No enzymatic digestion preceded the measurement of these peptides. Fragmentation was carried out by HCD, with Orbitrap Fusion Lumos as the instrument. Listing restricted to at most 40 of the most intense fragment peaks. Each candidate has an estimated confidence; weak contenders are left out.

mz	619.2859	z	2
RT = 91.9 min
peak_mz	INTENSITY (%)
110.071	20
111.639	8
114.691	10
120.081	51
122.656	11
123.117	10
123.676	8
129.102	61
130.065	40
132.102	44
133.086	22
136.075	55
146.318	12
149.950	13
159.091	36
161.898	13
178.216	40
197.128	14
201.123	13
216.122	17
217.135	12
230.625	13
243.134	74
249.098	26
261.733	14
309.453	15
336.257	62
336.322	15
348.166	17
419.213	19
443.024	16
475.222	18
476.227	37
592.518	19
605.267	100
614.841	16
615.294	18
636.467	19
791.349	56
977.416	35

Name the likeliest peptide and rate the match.
(-17.03)-QHVQEWWEL, probability 99%

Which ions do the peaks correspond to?
b5+ (605.267), y2-H2O+ (243.134), b6+ (791.349), y1+ (132.102), b4+ (476.227), Imm-W (159.091), b2+ (249.098), Imm-H (110.071), y4-H2O+ (615.294), b3+ (348.166)

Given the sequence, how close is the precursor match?
Referenced to the computed m/z of 619.2855, the error is +0.7 ppm.

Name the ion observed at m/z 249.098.
The peak at m/z 249.098 belongs to b2+, i.e. the first 2 residues (QH), charge 1+.